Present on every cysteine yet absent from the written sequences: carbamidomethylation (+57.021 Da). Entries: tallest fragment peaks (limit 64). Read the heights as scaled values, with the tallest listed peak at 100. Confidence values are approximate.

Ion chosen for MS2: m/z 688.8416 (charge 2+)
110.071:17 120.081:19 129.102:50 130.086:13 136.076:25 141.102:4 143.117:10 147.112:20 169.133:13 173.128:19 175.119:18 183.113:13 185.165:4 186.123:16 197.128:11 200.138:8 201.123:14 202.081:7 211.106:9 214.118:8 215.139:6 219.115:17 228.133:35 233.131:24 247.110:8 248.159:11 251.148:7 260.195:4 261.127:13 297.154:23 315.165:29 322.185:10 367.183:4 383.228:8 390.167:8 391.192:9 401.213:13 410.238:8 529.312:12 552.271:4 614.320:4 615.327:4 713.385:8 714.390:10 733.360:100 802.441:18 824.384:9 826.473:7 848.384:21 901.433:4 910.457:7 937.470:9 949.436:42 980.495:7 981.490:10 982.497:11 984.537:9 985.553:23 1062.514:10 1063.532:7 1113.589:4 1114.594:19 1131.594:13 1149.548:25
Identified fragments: 175.119 (y1 +R), 322.185 (y2 +F), 733.360 (y6), 367.183 (y6^2), 848.384 (y7 +D), 949.436 (y8 +T), 1062.514 (y9 +L), 1149.548 (y10 +S), 228.133 (b2 +LN), 315.165 (b3 +S), 211.106 (b2-NH3), 297.154 (b3-H2O), 410.238 (b4-H2O), 200.138 (a2), 120.081 (immonium F)
Potential peptides:
#1 LNSLTDPNAEFR (99%)
Modifications: none
Error: -3.3 ppm
Share of listed intensity explained: 39%
Precursor neutral mass: 1375.669 Da
Order not shown by the fragments: L1-N2, P7-E10

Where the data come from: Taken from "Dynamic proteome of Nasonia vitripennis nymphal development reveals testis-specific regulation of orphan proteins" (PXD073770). The sample analysed here came from Nasonia vitripennis. The proteins had been digested by trypsin. Tandem mass spectra were obtained on Q Exactive HF.